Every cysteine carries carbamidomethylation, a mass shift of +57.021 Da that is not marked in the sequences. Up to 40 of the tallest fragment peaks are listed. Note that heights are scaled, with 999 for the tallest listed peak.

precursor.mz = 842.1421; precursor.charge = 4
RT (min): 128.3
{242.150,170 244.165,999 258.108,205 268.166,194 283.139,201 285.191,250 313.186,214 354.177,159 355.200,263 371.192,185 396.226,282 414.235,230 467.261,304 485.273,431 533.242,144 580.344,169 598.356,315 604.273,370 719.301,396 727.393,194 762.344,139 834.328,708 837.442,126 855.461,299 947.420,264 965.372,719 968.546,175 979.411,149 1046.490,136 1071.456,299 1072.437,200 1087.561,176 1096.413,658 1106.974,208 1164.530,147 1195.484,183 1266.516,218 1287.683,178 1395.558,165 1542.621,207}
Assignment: AGALTAIEQINAAGGAN(+0.98)GNKFEAVMMDDACEPK
Confidence: 75%
Not ruled out: AGALTAIEQINAAGGANGN(+0.98)KFEAVMMDDACEPK (10%); something else (15%)
Protein match: Leucine/isoleucine/valine transporter subunit, periplasmic-binding component of ABC superfamily (livK1, Q1LKG9)
Residues: 52-84
Observed mass: 3364.539 Da
Peak identities (best match): 242.15 internal-QI; 244.17 y_2; 258.11 internal-EQ; 285.19 a_4; 313.19 b_4; 355.20 y_3-H2O; 371.19 internal-IEQ; 396.23 b_5-H2O; 414.24 b_5; 467.26 b_6-H2O; 485.27 b_6; 533.24 y_4; 580.34 b_7-H2O; 598.36 b_7; 604.27 y_5; 719.30 y_6; 727.39 b_8; 834.33 y_7; 837.44 b_9-H2O; 855.46 b_9; 965.37 y_8; 968.55 b_10; 1071.46 y_20(2+); 1096.41 y_9; 1106.97 y_21(2+); 1195.48 y_10; 1266.52 y_11; 1395.56 y_12; 1542.62 y_13

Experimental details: Sample origin: Cupriavidus metallidurans CH34. Sample details: medium: Tris-buffered mineral salt medium with sodium gluconate. Digestion was done with trypsin. Precursors were fragmented using HCD; instrument: Orbitrap Exploris 480.